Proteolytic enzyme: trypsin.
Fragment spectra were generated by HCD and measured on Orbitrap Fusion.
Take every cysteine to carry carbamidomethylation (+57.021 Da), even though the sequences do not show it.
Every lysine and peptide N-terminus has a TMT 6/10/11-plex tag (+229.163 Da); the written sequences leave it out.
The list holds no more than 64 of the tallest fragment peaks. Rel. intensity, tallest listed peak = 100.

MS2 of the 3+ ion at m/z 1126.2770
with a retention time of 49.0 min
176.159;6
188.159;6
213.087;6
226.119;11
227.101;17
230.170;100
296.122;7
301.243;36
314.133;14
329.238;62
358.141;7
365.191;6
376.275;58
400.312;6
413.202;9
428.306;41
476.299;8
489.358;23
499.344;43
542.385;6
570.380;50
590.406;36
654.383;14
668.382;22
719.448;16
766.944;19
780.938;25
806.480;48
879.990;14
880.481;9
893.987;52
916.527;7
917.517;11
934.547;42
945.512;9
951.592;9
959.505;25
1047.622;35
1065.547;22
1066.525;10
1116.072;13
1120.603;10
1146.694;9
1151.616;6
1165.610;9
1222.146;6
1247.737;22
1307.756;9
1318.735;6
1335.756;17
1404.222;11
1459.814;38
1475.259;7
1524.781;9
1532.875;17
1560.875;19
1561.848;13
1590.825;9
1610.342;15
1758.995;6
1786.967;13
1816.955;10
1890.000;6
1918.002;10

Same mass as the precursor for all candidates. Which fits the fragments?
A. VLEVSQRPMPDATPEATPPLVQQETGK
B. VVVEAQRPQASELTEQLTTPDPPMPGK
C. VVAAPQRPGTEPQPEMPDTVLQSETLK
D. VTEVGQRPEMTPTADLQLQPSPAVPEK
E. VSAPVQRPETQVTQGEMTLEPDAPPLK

The answer is VVAAPQRPGTEPQPEMPDTVLQSETLK, option C.

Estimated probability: 99%
Fragment assignments:
- int(PD), 213.087
- int(PQ), 226.119
- int(EP), 227.101
- cleaved tag, 230.170
- int(PDT-H2O), 296.122
- a1, 301.243
- int(PDT), 314.133
- b1, 329.238
- int(PEM), 358.141
- y1, 376.275
- a2, 400.312
- int(PDTV), 413.202
- b2, 428.306
- b7++, 476.299
- y2, 489.358
- b3, 499.344
- a4, 542.385
- b4, 570.380
- y3, 590.406
- b11++, 668.382
- y4, 719.448
- b13++, 780.938
- y5, 806.480
- b15++, 893.987
- y6-H2O, 916.527
- y6-NH3, 917.517
- y6, 934.547
- b7, 951.592
- b16++, 959.505
- y7, 1047.622
- b18++, 1065.547
- b19++, 1116.072
- prec-NH3+++, 1120.603
- y8, 1146.694
- b20++, 1165.610
- b21++, 1222.146
- y9, 1247.737
- a11, 1307.756
- b11-NH3, 1318.735
- b11, 1335.756
- y23++, 1404.222
- y11, 1459.814
- y25++, 1475.259
- y26++, 1524.781
- a13, 1532.875
- b13, 1560.875
- b15, 1786.967
- y14, 1816.955
- a16, 1890.000
- b16, 1918.002